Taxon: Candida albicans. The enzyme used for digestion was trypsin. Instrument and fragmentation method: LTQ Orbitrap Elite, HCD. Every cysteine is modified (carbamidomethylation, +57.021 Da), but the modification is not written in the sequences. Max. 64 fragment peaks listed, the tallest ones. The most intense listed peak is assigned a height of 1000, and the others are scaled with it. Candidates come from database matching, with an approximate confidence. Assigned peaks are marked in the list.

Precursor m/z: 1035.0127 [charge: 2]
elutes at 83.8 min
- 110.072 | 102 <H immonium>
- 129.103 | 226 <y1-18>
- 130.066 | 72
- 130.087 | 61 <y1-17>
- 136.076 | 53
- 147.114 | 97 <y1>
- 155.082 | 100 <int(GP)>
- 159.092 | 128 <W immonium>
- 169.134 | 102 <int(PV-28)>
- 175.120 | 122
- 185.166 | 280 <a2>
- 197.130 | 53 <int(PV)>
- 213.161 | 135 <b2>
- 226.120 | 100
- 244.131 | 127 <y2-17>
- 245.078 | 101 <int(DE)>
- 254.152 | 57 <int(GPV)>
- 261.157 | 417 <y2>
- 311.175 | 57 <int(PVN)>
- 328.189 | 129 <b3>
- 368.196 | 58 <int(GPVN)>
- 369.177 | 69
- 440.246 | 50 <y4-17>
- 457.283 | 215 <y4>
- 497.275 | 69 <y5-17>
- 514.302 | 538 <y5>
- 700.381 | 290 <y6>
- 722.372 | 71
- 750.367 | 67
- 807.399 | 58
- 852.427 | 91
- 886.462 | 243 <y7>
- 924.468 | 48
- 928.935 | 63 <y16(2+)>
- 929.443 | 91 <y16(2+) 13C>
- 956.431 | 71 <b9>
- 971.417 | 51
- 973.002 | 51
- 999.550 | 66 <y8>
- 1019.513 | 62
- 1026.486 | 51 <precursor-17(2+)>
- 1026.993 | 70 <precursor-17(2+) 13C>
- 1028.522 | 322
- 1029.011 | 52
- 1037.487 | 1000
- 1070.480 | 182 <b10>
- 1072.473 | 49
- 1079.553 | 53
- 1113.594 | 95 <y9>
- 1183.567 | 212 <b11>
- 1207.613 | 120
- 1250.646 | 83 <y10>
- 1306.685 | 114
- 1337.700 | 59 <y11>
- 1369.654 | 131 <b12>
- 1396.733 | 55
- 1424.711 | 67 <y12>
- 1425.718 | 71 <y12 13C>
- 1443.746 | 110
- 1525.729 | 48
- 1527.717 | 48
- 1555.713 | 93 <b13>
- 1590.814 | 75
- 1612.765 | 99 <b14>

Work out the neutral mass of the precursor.
2068.011 Da, i.e. (m/z − 1.00728) × 2.

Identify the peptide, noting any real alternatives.
* IVDESTSSHNIWWGPVNK, probability 0.99

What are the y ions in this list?
y1, y2, y4, y5, y6, y7, y8, y9, y10, y11, y12 and y16.